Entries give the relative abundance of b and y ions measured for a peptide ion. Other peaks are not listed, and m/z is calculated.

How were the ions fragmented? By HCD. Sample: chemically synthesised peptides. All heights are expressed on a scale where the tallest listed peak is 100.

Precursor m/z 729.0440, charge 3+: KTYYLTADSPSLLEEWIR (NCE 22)
175.1190 ... 26 "y1";
288.2030 ... 14 "y2";
366.6874 ... 1 "y5 2+";
393.2133 ... 3 "b3";
423.2294 ... 12 "y6 2+";
474.2823 ... 23 "y3";
478.7398 ... 4 "b8 2+";
479.7715 ... 8 "y7 2+";
522.2559 ... 13 "b9 2+";
556.2766 ... 6 "b4";
570.7822 ... 4 "b10 2+";
571.8138 ... 81 "y9 2+";
603.3250 ... 37 "y4";
614.2982 ... 35 "b11 2+";
669.3607 ... 19 "b5";
670.8403 ... 15 "b12 2+";
672.8433 ... 3 "y11 2+";
708.3619 ... 3 "y12 2+";
727.3823 ... 49 "b13 2+";
732.3675 ... 100 "y5";
758.8857 ... 4 "y13 2+";
770.4083 ... 10 "b6";
791.9036 ... 10 "b14 2+";
815.4278 ... 4 "y14 2+";
841.4454 ... 6 "b7";
845.4516 ... 66 "y6";
856.4249 ... 8 "b15 2+";
949.4645 ... 6 "b16 2+";
956.4724 ... 10 "b8";
958.5356 ... 16 "y7";
1006.0066 ... 2 "b17 2+";
1043.5044 ... 36 "b9";
1045.5676 ... 16 "y8";
1142.6205 ... 23 "y9";
1227.5892 ... 12 "b11";
1340.6732 ... 14 "b12";
1453.7573 ... 2 "b13"

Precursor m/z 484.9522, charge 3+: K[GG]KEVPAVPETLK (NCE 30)
147.1128 ... 5 "y1";
186.1237 ... 2 "b2 2+";
260.1969 ... 2 "y2";
294.1736 ... 29 "y5 2+";
300.1792 ... 1 "b4 2+";
343.7078 ... 1 "y6 2+";
348.7056 ... 5 "b5 2+";
361.2445 ... 8 "y3";
371.2401 ... 3 "b2";
384.2242 ... 18 "b6 2+";
427.7527 ... 16 "y8 2+";
433.7584 ... 8 "b7 2+";
490.2871 ... 4 "y4";
500.2827 ... 5 "b3";
587.3399 ... 100 "y5";
597.3299 ... 3 "b10 2+";
599.3511 ... 18 "b4";
686.4083 ... 10 "y6";
757.4454 ... 10 "y7";
767.4410 ... 48 "b6";
854.4982 ... 10 "y8";
866.5094 ... 9 "b7"

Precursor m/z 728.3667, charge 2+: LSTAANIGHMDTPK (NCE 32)
147.1128 ... 16 "y1";
201.1234 ... 20 "b2";
244.1656 ... 51 "y2";
302.1711 ... 10 "b3";
345.2133 ... 27 "y3";
373.2082 ... 9 "b4";
444.2453 ... 8 "b5";
460.2402 ... 12 "y4";
506.7477 ... 6 "y9 2+";
542.2662 ... 15 "y10 2+";
558.2882 ... 7 "b6";
577.7848 ... 21 "y11 2+";
591.2807 ... 14 "y5";
628.3086 ... 29 "y12 2+";
671.3723 ... 7 "b7";
671.8246 ... 21 "y13 2+";
785.3610 ... 100 "y7";
898.4451 ... 37 "y8";
996.4931 ... 5 "b10";
1012.4880 ... 67 "y9";
1083.5251 ... 60 "y10";
1111.5200 ... 11 "b11";
1154.5623 ... 32 "y11";
1212.5677 ... 6 "b12";
1255.6100 ... 19 "y12";
1342.6420 ... 8 "y13"

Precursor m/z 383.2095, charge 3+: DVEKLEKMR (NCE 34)
175.1190 ... 76 "y1";
215.1026 ... 15 "b2";
306.1594 ... 52 "y2";
338.6942 ... 12 "y5 2+";
402.7416 ... 58 "y6 2+";
434.2544 ... 67 "y3";
467.2629 ... 70 "y7 2+";
516.7972 ... 12 "y8 2+";
563.2970 ... 82 "y4";
676.3810 ... 100 "y5";
804.4760 ... 6 "y6"

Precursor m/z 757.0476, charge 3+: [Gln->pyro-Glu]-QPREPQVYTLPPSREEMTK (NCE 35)
147.1128 ... 32 "y1";
248.1605 ... 8 "y2";
360.1772 ... 20 "b6 2+";
365.1932 ... 3 "b3";
379.2010 ... 4 "y3";
409.7114 ... 7 "b7 2+";
489.2397 ... 10 "y8 2+";
491.2431 ... 3 "b8 2+";
494.2358 ... 17 "b4";
537.7661 ... 46 "y9 2+";
541.7669 ... 12 "b9 2+";
591.2885 ... 5 "b5";
594.3081 ... 4 "y10 2+";
719.3471 ... 64 "b6";
818.4155 ... 67 "b7";
880.4193 ... 5 "y7";
881.4496 ... 5 "b15 2+";
945.9709 ... 9 "b16 2+";
977.4720 ... 29 "y8";
981.4789 ... 14 "b8";
1074.5248 ... 100 "y9";
1082.5265 ... 23 "b9";
1187.6089 ... 12 "y10";
1195.6106 ... 11 "b10";
1288.6566 ... 12 "y11";
1451.7198 ... 4 "y12"

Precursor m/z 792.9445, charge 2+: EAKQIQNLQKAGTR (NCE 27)
175.1190 ... 12 "y1";
329.1819 ... 16 "b3";
333.1881 ... 22 "y3";
404.2252 ... 31 "y4";
457.2405 ... 31 "b4";
532.3202 ... 19 "y5";
570.3246 ... 25 "b5";
628.8571 ... 41 "y11 2+";
660.3787 ... 22 "y6";
692.9046 ... 100 "y12 2+";
698.3832 ... 9 "b6";
728.4232 ... 50 "y13 2+";
773.4628 ... 19 "y7";
812.4261 ... 3 "b7";
887.5057 ... 41 "y8";
925.5101 ... 6 "b8";
1015.5643 ... 84 "y9";
1053.5687 ... 6 "b9";
1128.6484 ... 62 "y10";
1181.6637 ... 12 "b10";
1252.7008 ... 9 "b11";
1256.7069 ... 41 "y11";
1410.7699 ... 3 "b13"